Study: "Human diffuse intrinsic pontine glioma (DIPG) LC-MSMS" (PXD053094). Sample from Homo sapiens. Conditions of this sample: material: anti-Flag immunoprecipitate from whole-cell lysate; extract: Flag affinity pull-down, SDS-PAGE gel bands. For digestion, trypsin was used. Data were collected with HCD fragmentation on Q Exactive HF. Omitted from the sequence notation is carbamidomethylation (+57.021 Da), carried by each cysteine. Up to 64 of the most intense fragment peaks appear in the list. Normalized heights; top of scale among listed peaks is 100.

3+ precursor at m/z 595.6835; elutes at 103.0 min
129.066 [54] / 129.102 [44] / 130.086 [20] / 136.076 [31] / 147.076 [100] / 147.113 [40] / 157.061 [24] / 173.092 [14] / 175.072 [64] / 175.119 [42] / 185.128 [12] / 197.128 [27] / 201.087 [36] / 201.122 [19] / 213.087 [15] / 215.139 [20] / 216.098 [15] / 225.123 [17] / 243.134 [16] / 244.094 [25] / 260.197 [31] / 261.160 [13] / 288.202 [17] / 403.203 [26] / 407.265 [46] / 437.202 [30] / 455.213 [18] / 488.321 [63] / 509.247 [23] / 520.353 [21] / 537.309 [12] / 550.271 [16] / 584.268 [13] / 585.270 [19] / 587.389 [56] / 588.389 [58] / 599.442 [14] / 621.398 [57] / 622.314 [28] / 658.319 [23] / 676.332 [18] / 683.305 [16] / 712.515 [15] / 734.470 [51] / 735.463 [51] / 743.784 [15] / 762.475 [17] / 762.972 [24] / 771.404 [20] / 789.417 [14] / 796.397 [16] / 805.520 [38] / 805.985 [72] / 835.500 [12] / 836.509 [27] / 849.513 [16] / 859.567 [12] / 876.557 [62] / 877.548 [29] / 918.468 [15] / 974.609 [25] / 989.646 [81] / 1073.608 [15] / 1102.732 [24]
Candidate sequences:
#1 SSSGLNHILAALTIFLK (99%)
Error: +5.1 ppm | Backbone bonds with an ion: 13 of 16 | Protein match: Serine-protein kinase ATM (ATM, Q13315) | Protein's organism: Homo sapiens | Measured neutral mass: 1784.029 Da
Peak assignments:
y1-H2O: 129.10
y1-NH3: 130.09
a2: 147.08
y1: 147.11
b2-H2O: 157.06
b2: 175.07
int(LA): 185.13
int(LT-H2O): 197.13
int(LT): 215.14
b3-H2O: 244.09
y2: 260.20
int(IF): 261.16
y3: 407.27
y4: 520.35
y5: 621.40
b7: 683.31
y6: 734.47
y14^2: 762.48
y14^2 isotope: 762.97
b8: 796.40
y7: 805.52
y15^2: 805.99
y16^2: 849.51
y8: 876.56
y9: 989.65
y10: 1102.73